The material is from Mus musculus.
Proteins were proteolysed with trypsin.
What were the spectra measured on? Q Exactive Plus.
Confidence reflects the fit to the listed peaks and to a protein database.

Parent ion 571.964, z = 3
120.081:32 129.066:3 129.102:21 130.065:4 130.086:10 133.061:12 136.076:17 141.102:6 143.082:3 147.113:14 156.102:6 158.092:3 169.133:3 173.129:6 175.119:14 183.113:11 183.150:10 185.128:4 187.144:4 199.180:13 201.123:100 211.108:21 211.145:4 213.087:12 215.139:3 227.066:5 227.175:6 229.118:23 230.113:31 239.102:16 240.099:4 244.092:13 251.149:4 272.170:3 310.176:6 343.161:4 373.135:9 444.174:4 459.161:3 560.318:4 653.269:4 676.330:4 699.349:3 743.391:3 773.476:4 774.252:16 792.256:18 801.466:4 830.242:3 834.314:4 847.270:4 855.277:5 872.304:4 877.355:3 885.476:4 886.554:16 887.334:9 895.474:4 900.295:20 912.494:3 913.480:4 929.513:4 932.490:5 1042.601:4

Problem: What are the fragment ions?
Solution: 201.12 -> a2; 229.12 -> b2; 129.10 -> y1-H2O; 211.11 -> b2-H2O; 136.08 -> imm(Y); 147.11 -> y1; 130.09 -> y1-NH3; 373.14 -> internal DQE; 310.18 -> y2; 929.51 -> y7; 1042.60 -> y8; 444.17 -> internal DQEA; 560.32 -> y4; 801.47 -> y6; 912.49 -> y7-NH3; 743.39 -> y12++

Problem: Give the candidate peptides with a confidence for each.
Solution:
1) DIDQEALQQIHLYK: near certain

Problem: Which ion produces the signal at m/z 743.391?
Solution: The ion at m/z 743.391 is y12++, corresponding to the last 12 residues (DQEALQQIHLYK), charge 2+.

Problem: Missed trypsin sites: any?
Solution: No missed cleavages.

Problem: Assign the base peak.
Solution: m/z 201.123 is a2: the first 2 residues (DI), charge 1+, minus CO.

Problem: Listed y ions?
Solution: y1, y2, y4, y6, y7, y8 and y12.